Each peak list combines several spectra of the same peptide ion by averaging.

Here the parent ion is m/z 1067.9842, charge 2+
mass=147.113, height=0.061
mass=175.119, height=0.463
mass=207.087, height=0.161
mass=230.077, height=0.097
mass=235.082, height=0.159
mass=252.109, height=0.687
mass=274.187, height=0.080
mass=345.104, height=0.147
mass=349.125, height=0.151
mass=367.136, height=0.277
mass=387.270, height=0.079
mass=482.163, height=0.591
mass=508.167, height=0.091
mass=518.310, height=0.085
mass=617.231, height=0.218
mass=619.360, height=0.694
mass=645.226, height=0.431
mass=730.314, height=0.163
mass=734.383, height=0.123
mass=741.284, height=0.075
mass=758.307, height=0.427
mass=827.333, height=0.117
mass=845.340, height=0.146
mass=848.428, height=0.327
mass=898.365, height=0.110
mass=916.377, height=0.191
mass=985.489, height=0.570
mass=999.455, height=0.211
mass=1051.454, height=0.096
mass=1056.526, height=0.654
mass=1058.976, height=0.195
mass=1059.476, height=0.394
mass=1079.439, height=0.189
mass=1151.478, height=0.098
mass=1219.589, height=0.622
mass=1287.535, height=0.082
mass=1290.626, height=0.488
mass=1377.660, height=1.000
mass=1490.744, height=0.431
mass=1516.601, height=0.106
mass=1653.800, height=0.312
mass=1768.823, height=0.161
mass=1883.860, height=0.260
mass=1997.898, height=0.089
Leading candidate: HNDDYLSAYAHNDTMLVR
Conf.: 0.99
Also possible: none in contention
Chemical formula: C91H135N27O31S | Theoretical neutral mass: 2133.9538 Da | Cleavages seen: 17 of 17 | Stretches of unproven order: none
Peak identities: 175.119 is y1 | 274.187 is y2 | 387.270 is y3 | 518.310 is y4 | 619.360 is y5 | 734.383 is y6 | 848.428 is y7 | 985.489 is y8 | 1056.526 is y9 | 1219.589 is y10 | 1290.626 is y11 | 1377.660 is y12 | 1490.744 is y13 | 1653.800 is y14 | 1768.823 is y15 | 1883.860 is y16 | 1997.898 is y17 | 999.455 is y17^2 | 252.109 is b2 | 367.136 is b3 | 482.163 is b4 | 645.226 is b5 | 758.307 is b6 | 845.340 is b7 | 916.377 is b8 | 1079.439 is b9 | 1287.535 is b11 | 1516.601 is b13 | 235.082 is b2-NH3 | 349.125 is b3-H2O | 741.284 is b6-NH3 | 827.333 is b7-H2O | 898.365 is b8-H2O | 617.231 is a5 | 730.314 is a6 | 1051.454 is a9 | 1058.976 is prec-H2O^2 | 1059.476 is prec-NH3^2 | 230.077 is internal ND | 345.104 is internal NDD | 508.167 is internal NDDY

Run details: Derived from Escherichia coli. Fragmentation | HCD.